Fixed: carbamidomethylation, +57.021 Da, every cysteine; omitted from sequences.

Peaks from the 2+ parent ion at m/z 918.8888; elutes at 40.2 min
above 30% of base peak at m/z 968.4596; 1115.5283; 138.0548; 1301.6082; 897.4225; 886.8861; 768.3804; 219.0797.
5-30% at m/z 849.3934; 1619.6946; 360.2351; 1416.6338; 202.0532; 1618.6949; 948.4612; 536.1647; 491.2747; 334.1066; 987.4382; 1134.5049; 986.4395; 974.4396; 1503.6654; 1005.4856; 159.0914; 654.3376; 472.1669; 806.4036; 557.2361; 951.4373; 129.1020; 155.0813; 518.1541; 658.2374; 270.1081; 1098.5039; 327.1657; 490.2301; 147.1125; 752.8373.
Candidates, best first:
  AM(+15.99)DSDWFAENYMGRK (prob. 0.99)
Mods: oxidation on M2
Elemental formula: C79H113N21O26S2
Mass error: +1.3 ppm
Matched intensity: 71%
Source protein: Trifunctional enzyme subunit beta, mitochondrial (HADHB, P55084)
Location: 392-406
Organism: Homo sapiens
Observed mass: 1835.763 Da
Residues whose order the peaks leave open: A1-M2, G13-R14
Peak identities:
129.1020 y1-H2O
147.1125 y1
155.0813 b2-CH4SO
159.0914 imm(W)
219.0797 b2
270.1081 b3-CH4SO
334.1066 b3
360.2351 y3
472.1669 b5-CH4SO
491.2747 y4
518.1541 b5-H2O
536.1647 b5
654.3376 y5
768.3804 y6
886.8861 parent-CH4SO^2
897.4225 y7
951.4373 y8-NH3
968.4596 y8
1098.5039 y9-NH3
1115.5283 y9
1301.6082 y10
1416.6338 y11
1503.6654 y12
1618.6949 y13
1619.6946 y13+i

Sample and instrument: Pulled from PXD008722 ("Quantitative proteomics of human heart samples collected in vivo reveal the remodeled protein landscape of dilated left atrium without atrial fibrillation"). The sample analysed here came from Homo sapiens. Protease: trypsin. Precursors were fragmented using HCD; instrument: Q Exactive.